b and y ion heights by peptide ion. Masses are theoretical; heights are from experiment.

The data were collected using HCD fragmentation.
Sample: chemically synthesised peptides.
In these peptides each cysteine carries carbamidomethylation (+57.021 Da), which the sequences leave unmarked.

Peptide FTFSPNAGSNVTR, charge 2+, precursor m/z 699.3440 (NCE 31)
175.119	139	y_1
249.123	296	b_2
276.167	83	y_2
396.192	32	b_3
458.236	494	y_9(2+)
483.224	68	b_4
489.278	24	y_4
501.752	116	y_10(2+)
576.310	56	y_5
633.331	226	y_6
704.369	183	y_7
818.411	145	y_8
915.464	999	y_9
1002.496	343	y_10
1149.565	210	y_11
1250.612	20	y_12

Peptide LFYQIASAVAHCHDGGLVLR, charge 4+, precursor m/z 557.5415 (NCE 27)
261.160	342	b_2
468.910	48	y_13(3+)
497.921	45	y_14(3+)
521.600	158	y_15(3+)
552.282	49	b_4
559.295	134	y_16(3+)
582.291	196	y_10(2+)
601.981	51	y_17(3+)
614.398	123	y_6
617.809	213	y_11(2+)
656.335	705	y_18(3+)
667.343	219	y_12(2+)
702.862	199	y_13(2+)
705.358	154	y_19(3+)
746.378	519	y_14(2+)
781.896	832	y_15(2+)
838.438	999	y_16(2+)
894.472	109	b_8
902.468	144	y_17(2+)
1026.515	29	y_9

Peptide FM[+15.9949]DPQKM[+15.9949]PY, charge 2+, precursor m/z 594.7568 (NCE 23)
182.081	9	y_1
279.134	999	y_2
295.111	103	b_2
382.176	3	b_6(2+)
390.191	9	y_6(2+)
410.138	155	b_3
426.169	108	y_3
447.705	7	y_7(2+)
455.694	76	b_7(2+)
504.220	64	b_8(2+)
507.191	3	b_4
521.223	15	y_8(2+)
554.264	41	y_4
635.249	39	b_5
682.323	7	y_5
763.344	141	b_6
779.376	154	y_6
894.403	124	y_7
910.380	514	b_7
1041.438	6	y_8

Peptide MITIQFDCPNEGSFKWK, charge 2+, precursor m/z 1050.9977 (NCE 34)
147.113	159	y_1
245.132	662	b_2
333.192	312	y_2
346.180	999	b_3
459.264	103	b_4
461.287	147	y_3
608.355	137	y_4
695.388	82	y_5
752.409	277	y_6
821.870	90	y_13(2+)
881.452	181	y_7
1092.547	448	y_9
1252.578	400	y_10
1367.605	189	y_11
1514.673	332	y_12
1642.732	153	y_13

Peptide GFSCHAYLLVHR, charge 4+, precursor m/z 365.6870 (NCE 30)
156.593	85	y_2(2+)
175.119	377	y_1
205.097	62	b_2
206.127	107	y_3(2+)
262.669	68	y_4(2+)
312.178	630	y_2
319.211	25	y_5(2+)
336.863	41	y_8(3+)
390.206	18	y_9(3+)
400.742	7	y_6(2+)
411.246	999	y_3
419.217	42	y_10(3+)
436.261	18	y_7(2+)
504.791	131	y_8(2+)
524.330	592	y_4
525.247	7	b_9(2+)
584.806	23	y_9(2+)
637.414	190	y_5
800.478	123	y_6
871.515	98	y_7

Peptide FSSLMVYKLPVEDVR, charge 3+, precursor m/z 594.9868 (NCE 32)
175.119	48	y_1
235.108	134	b_2
274.187	379	y_2
322.140	33	b_3
357.693	108	y_6(2+)
389.214	60	y_3
414.235	13	y_7(2+)
435.224	8	b_4
478.282	36	y_8(2+)
518.257	106	y_4
559.814	58	y_9(2+)
609.348	72	y_10(2+)
617.325	113	y_5
665.333	14	b_6
674.868	161	y_11(2+)
714.378	999	y_6
731.410	47	y_12(2+)
774.926	174	y_13(2+)
818.442	207	y_14(2+)
827.462	350	y_7
955.557	185	y_8
1069.575	31	b_9
1118.620	218	y_9
1217.689	48	y_10